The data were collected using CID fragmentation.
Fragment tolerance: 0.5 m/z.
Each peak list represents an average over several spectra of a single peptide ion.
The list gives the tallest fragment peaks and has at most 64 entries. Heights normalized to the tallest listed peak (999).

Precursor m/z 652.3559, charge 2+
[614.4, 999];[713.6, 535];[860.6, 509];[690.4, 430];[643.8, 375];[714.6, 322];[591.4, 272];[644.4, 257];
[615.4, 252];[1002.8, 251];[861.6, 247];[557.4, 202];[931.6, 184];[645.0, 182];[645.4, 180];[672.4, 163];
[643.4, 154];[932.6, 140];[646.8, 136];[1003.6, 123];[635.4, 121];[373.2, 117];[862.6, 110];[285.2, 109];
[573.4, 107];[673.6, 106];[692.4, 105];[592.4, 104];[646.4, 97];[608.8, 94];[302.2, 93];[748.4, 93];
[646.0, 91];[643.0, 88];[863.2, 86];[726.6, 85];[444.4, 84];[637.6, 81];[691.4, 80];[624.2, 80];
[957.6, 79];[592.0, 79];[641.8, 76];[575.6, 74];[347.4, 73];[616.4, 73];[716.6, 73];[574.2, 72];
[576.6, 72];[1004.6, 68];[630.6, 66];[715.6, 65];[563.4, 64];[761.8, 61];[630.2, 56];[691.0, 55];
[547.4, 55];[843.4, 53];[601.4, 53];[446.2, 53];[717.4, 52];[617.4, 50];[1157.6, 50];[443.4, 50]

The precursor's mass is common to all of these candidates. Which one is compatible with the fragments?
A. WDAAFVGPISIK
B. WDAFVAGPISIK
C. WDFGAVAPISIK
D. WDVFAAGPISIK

Answer A: WDAAFVGPISIK. Matches among the b and y ions: 14 for A, 10 for B, 6 for C and 8 for D.

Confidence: secure, 99%
Assignments:
m/z 302.2: b2
m/z 347.4: y3
m/z 373.2: b3
m/z 443.4: y4-17
m/z 444.4: b4
m/z 557.4: y5
m/z 563.4: a5
m/z 573.4: b5-18
m/z 591.4: b5
m/z 614.4: y6
m/z 615.4: y6 isotope
m/z 643.8: p-18^2
m/z 672.4: b6-18
m/z 690.4: b6
m/z 713.6: y7
m/z 714.6: y7 isotope
m/z 860.6: y8
m/z 861.6: y8 isotope
m/z 931.6: y9
m/z 932.6: y9 isotope
m/z 957.6: b9
m/z 1002.8: y10
m/z 1157.6: b11